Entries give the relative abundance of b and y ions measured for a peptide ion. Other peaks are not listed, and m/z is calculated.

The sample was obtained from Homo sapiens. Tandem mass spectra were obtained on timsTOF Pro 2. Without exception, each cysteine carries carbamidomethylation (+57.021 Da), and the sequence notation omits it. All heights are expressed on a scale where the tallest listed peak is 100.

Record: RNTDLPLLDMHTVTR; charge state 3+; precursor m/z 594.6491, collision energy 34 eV
307.174;55 y5++,476.283;43 y4,486.750;100 y8++,487.226;12 b4,600.310;24 b5,613.342;45 y5,753.890;36 b13++,810.447;23 b7,
972.493;19 y8,1085.577;25 y9,1169.598;5 b10

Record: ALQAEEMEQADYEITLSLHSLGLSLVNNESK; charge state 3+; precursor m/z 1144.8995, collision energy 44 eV
313.187;67 b3,384.224;90 b4,513.267;83 b5,642.309;60 b6,755.915;86 y14++,773.350;45 b7,799.431;43 y15++,855.973;8 y16++,
902.392;42 b8,1003.542;10 y9,1027.560;100 y19++,1030.451;9 b9,1130.526;59 b20++,1166.605;70 y21++,1202.124;58 y22++,1216.515;24 b11,
1266.153;84 y23++,1379.578;31 b12,1460.716;46 y26++,1525.237;50 y27++,1560.756;17 y28++

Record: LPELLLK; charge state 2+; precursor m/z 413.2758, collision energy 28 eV
260.197;11 y2,340.187;36 b3,373.281;14 y3,453.271;19 b4,486.365;36 y4,566.355;15 b5,615.408;34 y5,712.460;100 y6

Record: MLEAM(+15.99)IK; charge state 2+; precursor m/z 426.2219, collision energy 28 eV
245.132;41 b2,260.197;27 y2,478.269;50 y4,607.312;100 y5,720.396;54 y6

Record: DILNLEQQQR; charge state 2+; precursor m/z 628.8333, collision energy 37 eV
342.202;77 b3,456.245;83 b4,569.329;80 b5,688.337;100 y5,801.421;57 y6,915.464;22 y7

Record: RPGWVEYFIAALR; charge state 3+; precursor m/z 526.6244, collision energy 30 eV
288.203;57 y2,311.183;32 b3,359.240;35 y3,430.277;56 y4,444.722;46 b7++,497.262;29 b4,518.256;36 b8++,543.361;100 y5,
596.330;64 b5,690.430;39 y6,725.373;44 b6,853.493;45 y7,888.436;29 b7,982.536;36 y8,1035.505;55 b8

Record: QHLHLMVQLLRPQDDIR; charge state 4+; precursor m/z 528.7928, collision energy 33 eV
266.125;36 b2,288.203;100 y2,379.209;27 b3,506.780;79 y8++,516.268;16 b4,518.257;45 y4,563.322;40 y9++,627.352;32 y10++,
629.352;17 b5,646.315;26 y5,676.886;61 y11++,742.406;28 y12++,743.368;45 y6,760.392;25 b6,798.948;23 y13++,859.461;12 b7,
867.478;27 y14++,899.469;20 y7,1012.553;19 y8

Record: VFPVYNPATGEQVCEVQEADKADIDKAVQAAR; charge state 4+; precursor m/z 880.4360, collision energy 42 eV
247.144;47 b2,344.197;39 b3,443.265;32 b4,486.285;29 y9++,544.320;43 y5,579.317;62 y11++,606.329;54 b5,643.365;76 y12++,
700.878;82 y13++,720.372;12 b6,736.397;52 y14++,800.918;39 y15++,858.479;54 y8,864.947;100 y16++,914.482;67 y17++,971.563;21 y9,
979.003;61 y18++,989.509;6 b9,1059.018;54 y19++,1086.590;21 y10,1108.552;48 y20++,1157.627;19 y11,1172.582;35 y21++,1175.573;30 b11,
1265.614;34 y23++,1285.722;23 y12,1303.632;45 b12,1316.138;42 y24++,1400.182;77 y26++,1457.204;27 y27++

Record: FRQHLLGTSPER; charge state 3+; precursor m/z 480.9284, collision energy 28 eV
285.151;44 b4++,341.693;46 b5++,401.214;25 y3,426.746;69 b7++,432.235;27 b3,488.246;26 y4,520.785;99 b9++,569.294;55 b4,
569.304;37 y10++,589.294;5 y5,646.315;100 y6,682.378;55 b5,759.400;21 y7,795.462;10 b6,872.484;4 y8,953.532;27 b8

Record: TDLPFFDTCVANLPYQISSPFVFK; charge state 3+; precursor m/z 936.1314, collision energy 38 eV
330.166;41 b3,427.219;29 b4,574.287;91 b5,608.324;35 y10++,637.371;45 y5,656.850;73 y11++,721.356;100 b6,724.403;19 y6,
770.414;39 y13++,811.435;39 y7,836.383;51 b7,924.519;40 y8,935.482;72 y16++,1196.529;78 b10,1239.114;58 y21++,1267.566;15 b11,
1312.694;57 y11

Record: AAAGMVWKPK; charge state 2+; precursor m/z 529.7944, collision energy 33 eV
372.261;100 y3,501.249;81 b6,558.340;41 y4,657.408;41 y5,788.449;65 y6,845.470;22 y7,916.507;49 y8

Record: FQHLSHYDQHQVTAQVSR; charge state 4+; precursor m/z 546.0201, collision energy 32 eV
489.278;86 y4,526.277;100 b4,560.315;89 y5,661.363;69 y6,711.321;50 b11++,750.368;78 b6,760.431;68 y7,846.898;75 b14++,
1156.517;98 b9,1568.756;10 y13

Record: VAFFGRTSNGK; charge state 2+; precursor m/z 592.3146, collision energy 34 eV
318.177;12 y3,405.209;19 y4,662.358;12 y6,866.448;100 y8,866.452;99 b8,1013.516;55 y9

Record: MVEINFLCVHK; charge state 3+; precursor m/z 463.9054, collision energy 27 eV
284.172;60 y2,360.159;38 b3,383.240;50 y3,459.237;62 y7++,473.243;52 b4,515.779;48 y8++,543.271;48 y4,587.286;52 b5,
656.355;100 y5,734.354;30 b6,803.423;84 y6,917.466;26 y7,1030.550;36 y8,1159.593;22 y9